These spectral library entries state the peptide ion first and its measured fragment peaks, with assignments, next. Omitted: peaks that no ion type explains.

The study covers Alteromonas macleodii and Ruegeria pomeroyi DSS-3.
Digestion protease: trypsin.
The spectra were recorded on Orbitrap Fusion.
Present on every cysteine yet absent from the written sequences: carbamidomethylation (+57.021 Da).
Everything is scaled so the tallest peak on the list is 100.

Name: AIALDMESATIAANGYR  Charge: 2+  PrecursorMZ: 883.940
[157.133, 67] = a2
[175.119, 24] = y1
[185.128, 100] = b2
[219.079, 7] = DM-28 internal
[229.118, 7] = LD internal
[247.075, 7] = DM internal
[256.165, 92] = b3
[261.090, 9] = ME internal
[300.155, 41] = ALD internal
[376.118, 7] = DME internal
[395.201, 10] = y3
[484.279, 13] = b5
[509.247, 14] = y4
[580.282, 31] = y5
[651.320, 56] = y6
[764.401, 27] = y7
[865.450, 53] = y8
[936.488, 39] = y9
[1023.521, 80] = y10
[1152.563, 52] = y11
[1283.602, 45] = y12
[1381.613, 10] = y13-17
[1398.632, 58] = y13
[1511.712, 11] = y14
[1512.717, 13] = y14 13C
[1582.756, 12] = y15
Probability: 99%

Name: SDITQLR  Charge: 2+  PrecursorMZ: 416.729
[158.092, 5] = y1-17
[175.071, 19] = a2
[175.119, 20] = y1
[187.144, 4] = IT-28 internal
[201.123, 22] = DI-28 internal
[203.066, 20] = b2
[215.139, 4] = IT internal
[229.118, 4] = DI internal
[230.113, 8] = TQ internal
[271.176, 8] = y2-17
[288.202, 9] = y2
[316.149, 3] = b3
[343.197, 3] = ITQ internal
[399.235, 4] = y3-17
[500.283, 4] = y4-17
[517.308, 100] = y4
[612.380, 3] = y5-18
[630.392, 49] = y5
[745.418, 9] = y6
Probability: 99%

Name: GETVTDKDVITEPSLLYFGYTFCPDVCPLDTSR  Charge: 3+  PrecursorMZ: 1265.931
[167.082, 5] = PS-18 internal
[175.119, 5] = y1
[185.092, 7] = PS internal
[213.086, 4] = PD internal
[262.150, 5] = y2
[280.165, 15] = PSL-18 internal
[288.119, 5] = b3
[298.176, 14] = PSL internal
[363.199, 43] = y3
[369.176, 5] = b4-18
[373.116, 6] = CPD internal
[411.259, 7] = PSLL internal
[478.231, 6] = y4
[574.324, 5] = PSLLY internal
[660.294, 6] = y11^2
[688.365, 49] = y6
[784.388, 5] = b15-18^2
[793.402, 7] = b15^2
[846.391, 13] = b8
[848.393, 49] = y7
[945.453, 20] = b9
[947.460, 27] = y8
[1058.537, 16] = b10
[1159.541, 100] = y10
[1288.626, 30] = b12
[1319.585, 43] = y11
[1466.645, 39] = y12
[1567.680, 32] = y13
[1787.776, 19] = y15
[1934.832, 19] = y16
Probability: 99%

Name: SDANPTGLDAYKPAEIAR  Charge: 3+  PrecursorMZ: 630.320
[157.133, 19] = IA-28 internal
[159.077, 16] = TG internal
[171.113, 14] = GL internal
[175.071, 20] = a2
[175.119, 32] = y1
[185.128, 14] = IA internal
[186.087, 23] = AN internal
[187.071, 18] = DA internal
[199.107, 11] = PT internal
[203.066, 61] = b2
[212.103, 10] = NP internal
[256.092, 12] = b3-18
[274.102, 28] = b3
[328.689, 11] = y6^2
[484.237, 18] = PTGLD internal
[652.357, 17] = y12^2
[656.371, 100] = y6
[702.876, 17] = y13^2
[751.402, 78] = y14^2
[784.466, 27] = y7
[947.531, 22] = y8
[1018.569, 26] = y9
[1133.598, 24] = y10
Probability: 99%